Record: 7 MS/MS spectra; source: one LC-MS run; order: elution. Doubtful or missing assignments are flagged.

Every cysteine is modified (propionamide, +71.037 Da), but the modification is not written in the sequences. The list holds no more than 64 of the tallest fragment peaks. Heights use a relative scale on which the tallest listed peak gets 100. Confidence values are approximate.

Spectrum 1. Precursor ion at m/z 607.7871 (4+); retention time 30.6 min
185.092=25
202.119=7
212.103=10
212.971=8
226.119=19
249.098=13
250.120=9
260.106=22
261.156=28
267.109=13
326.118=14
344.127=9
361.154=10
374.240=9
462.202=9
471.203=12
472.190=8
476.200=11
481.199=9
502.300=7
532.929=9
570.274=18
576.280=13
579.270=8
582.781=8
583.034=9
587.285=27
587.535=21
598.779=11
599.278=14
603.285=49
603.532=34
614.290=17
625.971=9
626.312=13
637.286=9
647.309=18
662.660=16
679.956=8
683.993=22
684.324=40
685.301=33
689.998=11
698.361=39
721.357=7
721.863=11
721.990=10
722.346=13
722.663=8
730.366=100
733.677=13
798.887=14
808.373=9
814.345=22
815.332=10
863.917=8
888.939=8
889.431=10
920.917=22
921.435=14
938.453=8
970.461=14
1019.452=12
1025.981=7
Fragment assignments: a2 (202.119), b2-H2O (212.103), int(EH-H2O) (249.098), int(MQ) (260.106), y2 (261.156), int(EH) (267.109), b3-NH3 (344.127), b3 (361.154), y3 (374.240), b4-H2O (471.203), b4-NH3 (472.190), b8-H2O(2+) (476.200), y4 (502.300), y13(3+) (532.929), b5-H2O (570.274), p-H2O(4+) (603.285), p-NH3(4+) (603.532), y15(3+) (614.290), y16(3+) (647.309), b6-H2O (685.301), y17(3+) (689.998), y12-CH4SO(2+) (698.361), y12-H2O(2+) (721.357), y12-H2O(2+)+i (721.863), y12(2+) (730.366), y18(3+) (733.677), y13(2+) (798.887), b7-H2O (814.345), b7-NH3 (815.332), y15(2+) (920.917), y16(2+) (970.461), y17-NH3(2+) (1025.981)
Top hit: QTMQVDEHPRPQ[Deamidated]TTM[Oxidation]EQLNK
Assignment confidence: likely, 80%
Next best: QTMQVDEHPRPQTTM[Oxidation]EQ[Deamidated]LNK (long shot, 5%)
The doubt is over which residue is modified.
Taxon: Bos taurus

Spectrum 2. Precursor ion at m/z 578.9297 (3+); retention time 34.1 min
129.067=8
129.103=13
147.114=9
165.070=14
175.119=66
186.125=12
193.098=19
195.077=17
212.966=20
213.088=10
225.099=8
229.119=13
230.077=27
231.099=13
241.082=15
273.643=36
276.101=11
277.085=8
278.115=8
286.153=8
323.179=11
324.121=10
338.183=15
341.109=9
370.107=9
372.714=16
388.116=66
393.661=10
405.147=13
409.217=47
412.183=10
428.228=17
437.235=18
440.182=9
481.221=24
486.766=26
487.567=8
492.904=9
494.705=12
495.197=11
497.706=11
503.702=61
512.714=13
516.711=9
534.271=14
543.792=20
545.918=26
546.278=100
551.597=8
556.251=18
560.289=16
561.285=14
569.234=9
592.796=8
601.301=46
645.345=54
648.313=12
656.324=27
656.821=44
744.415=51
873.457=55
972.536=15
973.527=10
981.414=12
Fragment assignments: y1 (175.119), int(VE) (229.119), int(N[Deamidated]N) (230.077), a2 (231.099), b2-H2O (241.082), y4(2+) (273.643), int(M[Oxidation]Q) (276.101), int(EM[Oxidation]) (277.085), y5(2+) (323.179), y2 (338.183), y6(2+) (372.714), b3-H2O (388.116), int(EM[Oxidation]Q) (405.147), y3 (409.217), y7-H2O(2+) (428.228), y7(2+) (437.235), y8(2+) (486.766), y12(3+) (492.904), y9(2+) (543.792), y4 (546.278), y10(2+) (601.301), y5 (645.345), y11-H2O(2+) (656.324), y11-NH3(2+) (656.821), y6 (744.415), y7 (873.457)
Top hit: EEM[Oxidation]QN[Deamidated]NVEVVHAYR
Assignment confidence: likely, 80%
Next best: EEM[Oxidation]QNN[Deamidated]VEVVHAYR (long shot, 15%)
The doubt is over which residue is modified.
Taxon: Bos taurus

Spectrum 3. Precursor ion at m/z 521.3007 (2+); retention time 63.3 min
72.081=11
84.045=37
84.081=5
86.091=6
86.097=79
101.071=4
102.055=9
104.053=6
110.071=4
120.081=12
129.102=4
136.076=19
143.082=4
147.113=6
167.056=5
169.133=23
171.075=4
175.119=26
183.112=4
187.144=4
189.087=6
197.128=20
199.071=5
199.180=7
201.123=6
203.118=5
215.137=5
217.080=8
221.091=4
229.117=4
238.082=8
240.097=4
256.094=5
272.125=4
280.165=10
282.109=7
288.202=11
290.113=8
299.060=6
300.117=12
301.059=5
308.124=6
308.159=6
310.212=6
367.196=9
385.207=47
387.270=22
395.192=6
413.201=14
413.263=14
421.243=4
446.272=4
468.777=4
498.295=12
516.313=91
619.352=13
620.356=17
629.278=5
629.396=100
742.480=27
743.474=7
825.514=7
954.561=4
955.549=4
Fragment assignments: immonium V (72.081), immonium E-H2O (84.045), immonium L/I (86.097), immonium E (102.055), int(T[Dehydrated]L-CO) (169.133), y1 (175.119), a2 (189.087), int(T[Dehydrated]L) (197.128), b2-H2O (199.071), int(EV-CO) (201.123), b2 (217.080), int(EV) (229.117), a3 (272.125), b3-H2O (282.109), y2 (288.202), b3 (300.117), int(T[Dehydrated]LI) (310.212), a4 (385.207), y3 (387.270), b4-H2O (395.192), b4 (413.201), y7(2+) (413.263), y8-H2O(2+) (468.777), y4 (516.313), y5 (629.396), y6 (742.480), y7 (825.514), y8 (954.561)
Top hit: SET[Dehydrated]LIEVLR
Assignment confidence: very likely, 90%
Matched intensity: 71%
Taxon: Bos taurus

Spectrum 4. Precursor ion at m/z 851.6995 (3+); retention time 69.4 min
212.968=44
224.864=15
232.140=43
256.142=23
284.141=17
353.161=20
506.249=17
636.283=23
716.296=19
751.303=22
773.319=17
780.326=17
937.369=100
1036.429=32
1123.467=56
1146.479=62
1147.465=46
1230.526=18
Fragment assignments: y2 (232.140), int(PW-CO) (256.142), int(PW) (284.141), y6 (636.283), b6 (716.296), y7 (751.303), b7 (773.319), y9 (937.369), y10 (1036.429), y11 (1123.467), b10 (1146.479)
Top hit: SYQAEHGPEFPWSVGEDMSADGR isolated at M+1
Assignment confidence: very likely, 90%
Matched intensity: 70%
Taxon: Bos taurus

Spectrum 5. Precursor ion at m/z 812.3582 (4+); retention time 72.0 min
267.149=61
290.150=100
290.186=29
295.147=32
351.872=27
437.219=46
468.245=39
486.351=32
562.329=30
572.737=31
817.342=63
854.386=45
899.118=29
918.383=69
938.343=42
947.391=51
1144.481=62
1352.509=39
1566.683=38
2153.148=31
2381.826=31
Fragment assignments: b3 (290.150), b4 (437.219), y4 (468.245), y10(2+) (572.737), y7 (817.342), y8-CH4SO (854.386), y8 (918.383), y16(2+) (947.391), y10 (1144.481)
Top hit: AAFFVTLDETEQGYREEDPETSM[Oxidation]DSYAK isolated at M+1
Assignment confidence: very likely, 90%
Matched intensity: 55%
Taxon: Bos taurus

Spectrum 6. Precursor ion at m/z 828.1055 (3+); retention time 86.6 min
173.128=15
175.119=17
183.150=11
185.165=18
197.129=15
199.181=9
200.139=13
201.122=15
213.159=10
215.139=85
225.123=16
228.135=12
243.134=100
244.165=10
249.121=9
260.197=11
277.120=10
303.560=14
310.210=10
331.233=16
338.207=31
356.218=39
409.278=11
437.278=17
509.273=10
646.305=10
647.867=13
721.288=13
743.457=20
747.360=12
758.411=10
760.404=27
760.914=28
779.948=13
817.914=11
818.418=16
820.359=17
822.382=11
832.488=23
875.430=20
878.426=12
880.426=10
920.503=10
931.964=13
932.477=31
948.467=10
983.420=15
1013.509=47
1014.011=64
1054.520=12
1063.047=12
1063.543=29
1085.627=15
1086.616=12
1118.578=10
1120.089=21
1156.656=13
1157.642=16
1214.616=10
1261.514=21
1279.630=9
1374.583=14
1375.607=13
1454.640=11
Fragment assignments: int(LV-CO) (185.165), int(VQ-CO) (200.139), int(LV) (213.159), a2 (215.139), b2-H2O (225.123), int(VQ) (228.135), b2 (243.134), y2 (260.197), y3 (331.233), b3-H2O (338.207), b3 (356.218), b4-H2O (437.278), y7 (743.457), y14(2+) (760.404), y15(2+) (817.914), y15(2+)+i (818.418), y16(2+) (875.430), y17(2+) (931.964), y18(2+) (1013.509), y18(2+)+i (1014.011), y19-NH3(2+) (1054.520), y19(2+) (1063.047), y19(2+)+i (1063.543), y10 (1085.627), y11 (1156.656)
Top hit: ELLVYLDDPEHAVQDAVLEALK isolated at M+2
Assignment confidence: near certain, 99%
Matched intensity: 56%
Taxon: Bos taurus

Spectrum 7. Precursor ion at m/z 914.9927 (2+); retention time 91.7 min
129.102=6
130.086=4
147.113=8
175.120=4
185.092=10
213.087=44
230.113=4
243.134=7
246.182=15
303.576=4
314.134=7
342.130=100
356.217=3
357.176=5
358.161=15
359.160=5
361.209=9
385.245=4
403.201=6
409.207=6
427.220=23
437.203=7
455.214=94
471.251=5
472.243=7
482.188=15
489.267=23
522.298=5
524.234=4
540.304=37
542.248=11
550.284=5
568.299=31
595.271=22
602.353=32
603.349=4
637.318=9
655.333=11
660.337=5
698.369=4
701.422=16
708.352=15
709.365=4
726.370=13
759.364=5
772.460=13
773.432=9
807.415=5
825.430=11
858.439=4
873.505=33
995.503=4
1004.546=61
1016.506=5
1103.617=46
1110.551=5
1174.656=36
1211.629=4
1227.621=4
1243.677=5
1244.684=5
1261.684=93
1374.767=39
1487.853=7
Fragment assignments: y1-H2O (129.102), y1-NH3 (130.086), y1 (147.113), a2 (185.092), b2 (213.087), int(EL) (243.134), y2 (246.182), a3 (314.134), b3 (342.130), int(ELL) (356.217), int(LQD) (357.176), int(DEL) (358.161), y3 (361.209), int(LLSA) (385.245), int(AVMT) (403.201), a4 (427.220), b4-H2O (437.203), b4 (455.214), y4-NH3 (472.243), y4 (489.267), a5 (540.304), b5-H2O (550.284), b5 (568.299), y5 (602.353), b6-H2O (637.318), b6 (655.333), a7 (698.369), y6 (701.422), b7-H2O (708.352), b7 (726.370), y7 (772.460), b8 (825.430), y8 (873.505), y9 (1004.546), y10 (1103.617), b11-H2O (1110.551), y11 (1174.656), b12 (1227.621), y12-H2O (1243.677), y12-H2O+i (1244.684), y12 (1261.684), y13 (1374.767), y14 (1487.853)
Top hit: PDELLSAVMTAVLQDVK
Assignment confidence: near certain, 99%
Matched intensity: 87%
Taxon: Bos taurus

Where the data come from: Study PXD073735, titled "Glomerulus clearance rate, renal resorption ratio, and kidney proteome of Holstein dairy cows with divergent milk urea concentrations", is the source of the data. Sample organism: Bos taurus. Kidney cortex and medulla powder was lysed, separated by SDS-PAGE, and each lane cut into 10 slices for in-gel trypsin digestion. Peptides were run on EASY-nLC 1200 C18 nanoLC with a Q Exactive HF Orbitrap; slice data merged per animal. The proteins were cleaved with trypsin. Recorded on Q Exactive HF.